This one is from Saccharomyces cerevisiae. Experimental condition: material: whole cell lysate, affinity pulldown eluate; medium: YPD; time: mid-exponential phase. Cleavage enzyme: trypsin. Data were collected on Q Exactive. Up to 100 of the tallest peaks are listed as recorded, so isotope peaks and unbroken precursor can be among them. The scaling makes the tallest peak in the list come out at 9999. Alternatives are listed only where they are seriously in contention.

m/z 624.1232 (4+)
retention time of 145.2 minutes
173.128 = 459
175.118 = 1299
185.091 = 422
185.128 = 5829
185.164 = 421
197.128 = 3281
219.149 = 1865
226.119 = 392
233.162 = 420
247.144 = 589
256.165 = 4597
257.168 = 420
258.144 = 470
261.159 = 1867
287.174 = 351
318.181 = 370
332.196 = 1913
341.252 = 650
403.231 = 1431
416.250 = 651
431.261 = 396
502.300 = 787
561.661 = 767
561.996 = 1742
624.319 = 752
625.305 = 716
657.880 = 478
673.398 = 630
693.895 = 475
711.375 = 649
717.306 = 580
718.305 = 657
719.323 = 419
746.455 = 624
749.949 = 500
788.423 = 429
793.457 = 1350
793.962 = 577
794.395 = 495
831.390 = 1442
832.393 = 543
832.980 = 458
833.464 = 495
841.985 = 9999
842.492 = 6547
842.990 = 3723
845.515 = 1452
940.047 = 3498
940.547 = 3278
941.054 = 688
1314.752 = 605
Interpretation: ALAIFVPVPSLAGFHKVQTKLTR (probable, 90%)
Modifications: none | Monoisotopic mass: 2492.4631 Da | Share of listed intensity explained: 79% | Bonds covered: 10 of 22 | From protein: Small ribosomal subunit protein eS7A (RPS7A, P26786) | Protein's organism: Saccharomyces cerevisiae
Fragment matches:
175.118  y1
185.091  internal PS
185.128  b2
197.128  internal VP
219.149  internal FV-CO
233.162  internal IF-CO
247.144  internal FV
256.165  b3
257.168  b3 13C
261.159  internal IF
332.196  internal AIF
431.261  internal AIFV
561.661  y15+++
657.880  y11++
746.455  y6
749.949  y13++
793.457  y14++
793.962  y14++ 13C
832.980  y15-H2O++
833.464  y15-NH3++
841.985  y15++
842.492  y15++ 13C
842.990  y15++ 13C2
845.515  y7
940.047  y17++
940.547  y17++ 13C
941.054  y17++ 13C2
1314.752  y11